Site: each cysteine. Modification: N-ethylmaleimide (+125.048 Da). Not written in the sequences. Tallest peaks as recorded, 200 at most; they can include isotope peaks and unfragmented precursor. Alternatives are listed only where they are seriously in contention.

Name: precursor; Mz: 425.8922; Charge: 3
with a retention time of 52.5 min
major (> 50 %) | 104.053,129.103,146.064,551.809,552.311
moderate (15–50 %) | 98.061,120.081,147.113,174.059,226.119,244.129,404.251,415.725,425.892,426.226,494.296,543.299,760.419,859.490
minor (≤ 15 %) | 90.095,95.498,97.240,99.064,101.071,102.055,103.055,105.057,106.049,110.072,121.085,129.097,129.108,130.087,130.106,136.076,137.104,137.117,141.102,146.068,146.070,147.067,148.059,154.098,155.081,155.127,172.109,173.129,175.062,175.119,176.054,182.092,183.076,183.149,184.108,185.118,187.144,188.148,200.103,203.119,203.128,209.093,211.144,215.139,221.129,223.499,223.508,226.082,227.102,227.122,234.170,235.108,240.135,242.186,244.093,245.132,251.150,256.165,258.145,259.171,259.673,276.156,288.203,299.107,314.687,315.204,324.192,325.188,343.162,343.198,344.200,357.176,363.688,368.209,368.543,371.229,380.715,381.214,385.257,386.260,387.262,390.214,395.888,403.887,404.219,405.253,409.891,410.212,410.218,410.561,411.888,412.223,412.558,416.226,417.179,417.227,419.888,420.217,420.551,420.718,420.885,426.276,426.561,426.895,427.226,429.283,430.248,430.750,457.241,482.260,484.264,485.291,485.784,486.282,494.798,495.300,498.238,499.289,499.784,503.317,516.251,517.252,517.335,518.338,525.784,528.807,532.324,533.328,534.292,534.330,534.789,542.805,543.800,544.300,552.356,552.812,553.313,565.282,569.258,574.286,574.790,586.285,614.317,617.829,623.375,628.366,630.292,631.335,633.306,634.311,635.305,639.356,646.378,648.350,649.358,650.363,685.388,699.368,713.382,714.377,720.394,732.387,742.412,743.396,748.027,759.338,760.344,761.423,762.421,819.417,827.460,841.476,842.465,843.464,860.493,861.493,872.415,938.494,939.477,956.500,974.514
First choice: [Acetyl]-MDKVNELKEK (near certain, 99%)
Mods: acetylation on the N-terminus | Chemical formula: C54H94N14O19S | Precursor mass error: +0.6 ppm | Protein's organism: Drosophila melanogaster | Stretches of unproven order: none
Identified fragments: 146.064 [a1], 551.809 [y9(2+)], 104.053 [imm M], 129.103 [y1-H2O], 552.311 [y9(2+) isotope], 425.892 [precursor(3+)], 174.059 [b1], 426.226 [precursor(3+) isotope], 543.299 [y9-NH3(2+)], 760.419 [y6], 494.296 [y8(2+)], 244.129 [int DK], 859.490 [y7], 147.113 [y1], 404.251 [y3], 552.812 [y9(2+) 2nd isotope], 259.171 [y4(2+)], 542.805 [y9-H2O(2+)], 258.145 [y2-H2O], 426.561 [precursor(3+) 2nd isotope], 517.335 [y4], 494.798 [y8(2+) isotope], 130.087 [y1-NH3], 343.198 [int DKV], 276.156 [y2], 543.800 [y9-NH3(2+) isotope], 102.055 [imm E], 761.423 [y6 isotope], 646.378 [y5], 860.493 [y7 isotope], 368.209 [y9(3+)], 842.465 [y7-NH3], 430.248 [y7(2+)], 209.093 [b3(2+)], 516.251 [b4], 630.292 [b5], 759.338 [b6], 544.300 [y9-NH3(2+) 2nd isotope], 485.784 [y8-NH3(2+)], 147.067 [a1 isotope], 518.338 [y4 isotope], 405.253 [y3 isotope], 130.106 [y1-H2O isotope], 259.673 [y4(2+) isotope], 495.300 [y8(2+) 2nd isotope], 553.313 [y9(2+) 3rd isotope], 430.750 [y7(2+) isotope], 314.687 [y5-H2O(2+)], 426.895 [precursor(3+) 3rd isotope], 420.217 [precursor-NH3(3+)], 498.238 [b4-H2O], 175.062 [b1 isotope], 368.543 [y9(3+) isotope], 485.291 [y8-H2O(2+)], 743.396 [y6-NH3], 457.241 [int DKVN], 628.366 [y5-H2O], 244.093 [int NE], 242.186 [int LK], 380.715 [y6(2+)], 841.476 [y7-H2O], 245.132 [int DK isotope], 486.282 [y8-NH3(2+) isotope], 843.464 [y7-NH3 isotope], 861.493 [y7 2nd isotope], 420.551 [precursor-NH3(3+) isotope], 343.162 [int VNE], 419.888 [precursor-H2O(3+)], 565.282 [b9(2+)], 517.252 [b4 isotope], 420.885 [precursor-NH3(3+) 2nd isotope], 742.412 [y6-H2O], 872.415 [b7], 105.057 [imm M isotope], 371.229 [int ELK], 760.344 [b6 isotope], 381.214 [y6(2+) isotope], 357.176 [int NEL], 344.200 [int DKV isotope], 417.179 [b3], 762.421 [y6 2nd isotope], 226.082 [int NE-H2O]

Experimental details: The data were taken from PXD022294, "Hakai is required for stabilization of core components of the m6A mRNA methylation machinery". Species: Drosophila melanogaster. Conditions of this sample: strain: S2R+; material: cells; silac mix: Hakai knockdown (heavy) vs lacZ control knockdown (light), forward. Proteolytic enzyme: trypsin. MS2 spectra: HCD, acquired on Q Exactive Plus.